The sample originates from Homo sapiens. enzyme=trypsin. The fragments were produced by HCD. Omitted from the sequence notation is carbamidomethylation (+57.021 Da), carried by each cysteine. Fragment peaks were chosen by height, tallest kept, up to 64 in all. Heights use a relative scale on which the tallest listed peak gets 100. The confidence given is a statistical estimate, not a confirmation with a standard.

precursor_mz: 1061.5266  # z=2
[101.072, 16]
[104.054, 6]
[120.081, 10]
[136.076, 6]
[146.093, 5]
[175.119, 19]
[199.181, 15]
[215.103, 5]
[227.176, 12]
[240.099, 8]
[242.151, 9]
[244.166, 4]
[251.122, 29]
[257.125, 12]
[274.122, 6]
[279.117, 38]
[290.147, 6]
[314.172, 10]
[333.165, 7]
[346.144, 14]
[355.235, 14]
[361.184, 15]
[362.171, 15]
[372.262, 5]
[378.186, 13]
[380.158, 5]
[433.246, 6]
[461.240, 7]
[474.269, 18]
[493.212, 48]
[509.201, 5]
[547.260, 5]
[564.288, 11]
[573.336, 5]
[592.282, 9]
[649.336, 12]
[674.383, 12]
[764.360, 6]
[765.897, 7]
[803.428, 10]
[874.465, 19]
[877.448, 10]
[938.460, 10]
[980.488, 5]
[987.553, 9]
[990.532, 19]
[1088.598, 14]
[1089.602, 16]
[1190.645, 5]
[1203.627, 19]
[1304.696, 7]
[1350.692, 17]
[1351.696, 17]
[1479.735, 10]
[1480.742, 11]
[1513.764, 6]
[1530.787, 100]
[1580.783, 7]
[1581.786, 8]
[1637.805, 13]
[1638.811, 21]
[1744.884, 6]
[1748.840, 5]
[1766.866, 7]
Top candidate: MFVDVPENTVILDEMTLR - strong, 90%
Monoisotopic mass: 2121.0486 Da | Precursor mass error: -4.7 ppm | Share of listed intensity explained: 53% | Cleavages seen: 12 of 17 | From protein: Serine-rich coiled-coil domain-containing protein 2 (CCSER2, Q9H7U1) | Location: 649-666 | Stretches of unproven order: M1-F2, P6-E7, E14-L17
Peaks accounted for:
[101.072, 16] <n/a>
[104.054, 6] <Imm-M>
[120.081, 10] <Imm-F>
[136.076, 6] <n/a>
[146.093, 5] <n/a>
[175.119, 19] <y_1>
[199.181, 15] <internal IL-CO>
[215.103, 5] <internal VD>
[227.176, 12] <internal IL>
[240.099, 8] <n/a>
[242.151, 9] <n/a>
[244.166, 4] <n/a>
[251.122, 29] <a_2>
[257.125, 12] <n/a>
[274.122, 6] <n/a>
[279.117, 38] <b_2>
[290.147, 6] <n/a>
[314.172, 10] <internal VDV>
[333.165, 7] <n/a>
[346.144, 14] <n/a>
[355.235, 14] <n/a>
[361.184, 15] <n/a>
[362.171, 15] <internal FVD>
[372.262, 5] <n/a>
[378.186, 13] <b_3>
[380.158, 5] <n/a>
[433.246, 6] <n/a>
[461.240, 7] <internal FVDV>
[474.269, 18] <n/a>
[493.212, 48] <b_4>
[509.201, 5] <n/a>
[547.260, 5] <n/a>
[564.288, 11] <a_5>
[573.336, 5] <n/a>
[592.282, 9] <b_5>
[649.336, 12] <y_5>
[674.383, 12] <n/a>
[764.360, 6] <y_6>
[765.897, 7] <y_13^2>
[803.428, 10] <n/a>
[874.465, 19] <n/a>
[877.448, 10] <y_7>
[938.460, 10] <n/a>
[980.488, 5] <n/a>
[987.553, 9] <n/a>
[990.532, 19] <y_8>
[1088.598, 14] <n/a>
[1089.602, 16] <y_9>
[1190.645, 5] <y_10>
[1203.627, 19] <n/a>
[1304.696, 7] <y_11>
[1350.692, 17] <n/a>
[1351.696, 17] <n/a>
[1479.735, 10] <n/a>
[1480.742, 11] <n/a>
[1513.764, 6] <y_13-NH3>
[1530.787, 100] <y_13>
[1580.783, 7] <n/a>
[1581.786, 8] <n/a>
[1637.805, 13] <n/a>
[1638.811, 21] <n/a>
[1744.884, 6] <y_15>
[1748.840, 5] <n/a>
[1766.866, 7] <n/a>